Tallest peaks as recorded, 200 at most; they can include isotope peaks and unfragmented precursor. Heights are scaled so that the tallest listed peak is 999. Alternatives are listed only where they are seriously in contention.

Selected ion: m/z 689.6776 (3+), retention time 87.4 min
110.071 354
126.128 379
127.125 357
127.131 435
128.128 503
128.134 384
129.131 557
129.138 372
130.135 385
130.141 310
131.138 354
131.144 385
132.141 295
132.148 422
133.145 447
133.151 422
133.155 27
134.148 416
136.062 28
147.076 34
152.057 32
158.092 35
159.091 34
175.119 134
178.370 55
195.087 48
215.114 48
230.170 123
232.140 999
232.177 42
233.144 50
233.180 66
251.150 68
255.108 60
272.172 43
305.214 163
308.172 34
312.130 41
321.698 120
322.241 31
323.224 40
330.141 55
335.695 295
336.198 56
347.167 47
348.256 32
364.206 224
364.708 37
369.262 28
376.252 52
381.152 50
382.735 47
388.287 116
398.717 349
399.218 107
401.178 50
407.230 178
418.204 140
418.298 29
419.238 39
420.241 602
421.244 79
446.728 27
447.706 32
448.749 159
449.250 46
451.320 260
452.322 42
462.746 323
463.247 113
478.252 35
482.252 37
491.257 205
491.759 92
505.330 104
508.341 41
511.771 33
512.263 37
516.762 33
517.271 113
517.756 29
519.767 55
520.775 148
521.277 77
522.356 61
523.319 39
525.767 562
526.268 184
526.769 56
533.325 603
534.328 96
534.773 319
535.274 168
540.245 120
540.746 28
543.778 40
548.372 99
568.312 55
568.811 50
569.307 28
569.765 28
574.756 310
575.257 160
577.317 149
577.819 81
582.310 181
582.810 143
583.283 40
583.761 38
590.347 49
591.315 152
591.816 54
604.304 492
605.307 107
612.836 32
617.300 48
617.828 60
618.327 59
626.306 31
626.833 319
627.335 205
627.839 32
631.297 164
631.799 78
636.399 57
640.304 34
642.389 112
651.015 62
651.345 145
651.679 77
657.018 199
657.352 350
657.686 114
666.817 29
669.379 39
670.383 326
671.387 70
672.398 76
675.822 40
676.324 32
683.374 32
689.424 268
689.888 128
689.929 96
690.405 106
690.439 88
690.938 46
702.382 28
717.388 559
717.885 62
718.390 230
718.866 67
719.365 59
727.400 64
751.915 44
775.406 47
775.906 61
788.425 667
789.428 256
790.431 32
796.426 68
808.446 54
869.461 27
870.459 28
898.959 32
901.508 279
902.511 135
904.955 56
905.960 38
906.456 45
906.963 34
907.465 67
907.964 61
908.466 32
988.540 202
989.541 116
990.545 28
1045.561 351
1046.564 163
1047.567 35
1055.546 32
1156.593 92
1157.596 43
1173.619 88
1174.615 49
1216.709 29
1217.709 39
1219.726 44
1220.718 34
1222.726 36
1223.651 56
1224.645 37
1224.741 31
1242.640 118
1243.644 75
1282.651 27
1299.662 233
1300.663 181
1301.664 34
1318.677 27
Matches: {"(tmtpro)-DLHGS(ph)QGSLALSVADGR": 0.99}
Modified residues: a TMTpro tag on the N-terminus and phosphorylation on S5
Share of listed intensity explained: 76%
Cleavages seen: 16 of 16
Source protein: Isoform 2 of Erbin (Erbin, Q80TH2-2)
Protein positions: 1227-1243
Protein's organism: Mus musculus
Order not shown by the fragments: none
Matched peaks:
232.140 → y2
788.425 → y8
533.325 → b2
420.241 → b1
717.388 → y7
129.131 → tag reporter
128.128 → tag reporter
604.304 → y6
133.145 → tag reporter
127.131 → tag reporter
132.148 → tag reporter
133.151 → tag reporter
134.148 → tag reporter
130.135 → tag reporter
131.144 → tag reporter
128.134 → tag reporter
126.128 → tag reporter
129.138 → tag reporter
127.125 → tag reporter
110.071 → imm. H
131.138 → tag reporter
1045.561 → y11
657.352 → precursor-H3PO4³⁺ M+1
398.717 → b5-H3PO4²⁺
670.383 → b3
462.746 → b6-H3PO4²⁺
534.773 → b8-H3PO4²⁺
626.833 → b10-H3PO4²⁺
130.141 → tag reporter
574.756 → b8-H2O²⁺
132.141 → tag reporter
335.695 → b3²⁺
901.508 → y9
789.428 → y8 M+1
1299.662 → y14-H3PO4
718.390 → y7 M+1
364.206 → b4²⁺
627.335 → b10-H3PO4²⁺ M+1
491.257 → b7-H3PO4²⁺
988.540 → y10
657.018 → precursor-H3PO4³⁺
1300.663 → y14-H3PO4 M+1
535.274 → b8-H3PO4²⁺ M+1
631.297 → b9-H2O²⁺
1046.564 → y11 M+1
305.214 → whole tag
575.257 → b8-H2O²⁺ M+1
591.315 → b9-H3PO4²⁺
418.204 → y4
902.511 → y9 M+1
175.119 → y1
540.245 → b7²⁺
1242.640 → y13-H3PO4
989.541 → y10 M+1
657.686 → precursor-H3PO4³⁺ M+2
517.271 → y5
463.247 → b6-H3PO4²⁺ M+1
642.389 → a3
399.218 → b5-H3PO4²⁺ M+1
605.307 → y6 M+1
505.330 → a2
534.328 → b2 M+1
1156.593 → y12-NH3
491.759 → b7-H3PO4²⁺ M+1
1173.619 → y12
421.244 → b1 M+1
631.799 → b9-H2O²⁺ M+1
1243.644 → y13-H3PO4 M+1
671.387 → b3 M+1
251.150 → LH internal
796.426 → b5-H3PO4
718.866 → y15-H3PO4²⁺
727.400 → b4
775.906 → y16-H3PO4²⁺ M+1
719.365 → y15-H3PO4²⁺ M+1
336.198 → b3²⁺ M+1
330.141 → y3-NH3
591.816 → b9-H3PO4²⁺ M+1
401.178 → y4-NH3
233.144 → y2 M+1
1174.615 → y12 M+1
195.087 → HG internal
215.114 → y2-NH3
347.167 → y3
775.406 → y16-H3PO4²⁺
1157.596 → y12-NH3 M+1
675.822 → b10²⁺
583.761 → b8²⁺
364.708 → b4²⁺ M+1
158.092 → y1-NH3
1047.567 → y11 M+2
308.172 → LHG internal
1301.664 → y14-H3PO4 M+2
640.304 → b9²⁺
627.839 → b10-H3PO4²⁺ M+2
676.324 → b10²⁺ M+1
790.431 → y8 M+2
447.706 → b5²⁺
683.374 → b11-H3PO4²⁺
666.817 → b10-H2O²⁺
540.746 → b7²⁺ M+1
990.545 → y10 M+2
869.461 → b15-H3PO4²⁺
133.155 → tag reporter

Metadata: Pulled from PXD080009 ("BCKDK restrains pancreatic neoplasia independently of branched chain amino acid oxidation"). Source organism: Mus musculus. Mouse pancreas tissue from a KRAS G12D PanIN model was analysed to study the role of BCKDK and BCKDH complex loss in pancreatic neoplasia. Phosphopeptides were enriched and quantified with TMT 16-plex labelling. Conditions of this sample: material: pancreas tissue; extract: phosphopeptide enrichment (Fe-NTA). Protease: trypsin. Spectra were acquired by HCD fragmentation; the instrument was Orbitrap Fusion Lumos.